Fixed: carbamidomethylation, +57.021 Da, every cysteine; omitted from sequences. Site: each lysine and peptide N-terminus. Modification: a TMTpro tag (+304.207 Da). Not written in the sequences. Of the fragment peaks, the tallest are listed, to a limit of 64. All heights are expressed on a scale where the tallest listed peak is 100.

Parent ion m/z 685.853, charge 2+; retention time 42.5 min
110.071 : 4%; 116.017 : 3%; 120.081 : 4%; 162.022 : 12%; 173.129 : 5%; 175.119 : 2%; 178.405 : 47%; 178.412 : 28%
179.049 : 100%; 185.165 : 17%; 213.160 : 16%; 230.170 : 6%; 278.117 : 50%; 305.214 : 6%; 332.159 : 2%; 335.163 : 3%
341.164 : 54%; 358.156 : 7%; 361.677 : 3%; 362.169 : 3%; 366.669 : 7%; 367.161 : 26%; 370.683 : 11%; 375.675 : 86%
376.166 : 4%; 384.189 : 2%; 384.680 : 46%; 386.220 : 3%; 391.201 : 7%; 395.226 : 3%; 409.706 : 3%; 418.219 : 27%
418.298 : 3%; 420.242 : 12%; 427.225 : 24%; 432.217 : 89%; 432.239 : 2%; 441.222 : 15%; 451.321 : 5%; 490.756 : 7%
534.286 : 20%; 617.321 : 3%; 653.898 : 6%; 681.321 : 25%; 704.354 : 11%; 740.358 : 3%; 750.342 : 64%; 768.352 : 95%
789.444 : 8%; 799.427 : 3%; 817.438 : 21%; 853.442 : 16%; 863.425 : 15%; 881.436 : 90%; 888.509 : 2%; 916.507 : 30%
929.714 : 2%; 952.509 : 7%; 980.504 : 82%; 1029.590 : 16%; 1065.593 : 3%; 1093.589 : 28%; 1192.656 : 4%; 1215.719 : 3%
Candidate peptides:
- DNM(ox)SIVLVC 99%
Calculated monoisotopic mass: 1369.6906 Da | Bonds covered: 8 of 8 | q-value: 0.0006 | Protein: Protein phosphatase 1B (PPM1B, O75688) | Location: 286-294 | Taxon: Homo sapiens | Stretches of unproven order: none
Ion assignments: 179.049 (y1), 278.117 (y2), 391.201 (y3), 420.242 (b1), 534.286 (b2), 681.321 (b3), 768.352 (b4), 881.436 (b5), 980.504 (b6), 1093.589 (b7), 1192.656 (b8), 617.321 (b3-CH4SO), 704.354 (b4-CH4SO), 750.342 (b4-H2O), 817.438 (b5-CH4SO), 863.425 (b5-H2O), 916.507 (b6-CH4SO), 1029.590 (b7-CH4SO), 740.358 (a4), 853.442 (a5), 952.509 (a6), 1065.593 (a7), 185.165 (internal IV-CO), 213.160 (internal IV), 305.214 (intact tag)

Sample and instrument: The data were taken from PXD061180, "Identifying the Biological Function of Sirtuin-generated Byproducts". The sample was taken from Homo sapiens. Experimental condition: strain: HCT116; material: cell lysate; extract: soluble fraction after 48-58 °C heat gradient; multiplexed treatments: water control, O-acetyl-ADP-ribose, ADP-ribose, nicotinamide, NAD, AMP (1 mM each). The proteins had been digested by trypsin. Instrument = Orbitrap Fusion Lumos; fragmentation = HCD.